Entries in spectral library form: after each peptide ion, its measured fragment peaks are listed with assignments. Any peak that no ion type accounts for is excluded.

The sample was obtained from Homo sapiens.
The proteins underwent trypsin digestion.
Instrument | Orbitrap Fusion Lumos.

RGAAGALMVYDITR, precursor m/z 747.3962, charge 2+
136.075: 27 immonium Y
157.109: 11 y1-H2O
175.118: 43 y1
259.140: 25 y2-NH3
389.251: 63 y3
597.352: 14 b7
728.389: 25 b8
738.887: 82 p-NH3^2
827.451: 18 b9
1088.504: 28 b11-NH3
1105.548: 100 b11
1218.618: 18 b12
1337.691: 22 y13
Est. probability: 99%

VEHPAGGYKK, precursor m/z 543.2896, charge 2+
110.071: 54 immonium H
129.102: 44 y1-H2O
130.086: 11 y1-NH3
147.112: 22 y1
201.122: 11 a2
226.117: 5 PAG internal
229.117: 7 b2
235.118: 8 HP internal
249.098: 4 EH-H2O internal
267.109: 11 EH internal
275.206: 5 y2
283.139: 6 PAGG internal
292.165: 3 YK internal
348.166: 10 b3-H2O
360.704: 5 y7^2
366.177: 45 b3
429.234: 34 y8^2
446.202: 14 PAGGY internal
493.754: 3 y9^2
534.267: 8 b5
552.314: 9 y5
574.299: 16 PAGGYK internal
623.349: 8 y6
648.312: 3 b7
720.403: 100 y7
783.379: 4 a8
811.372: 12 b8
857.459: 12 y8
Est. probability: 99%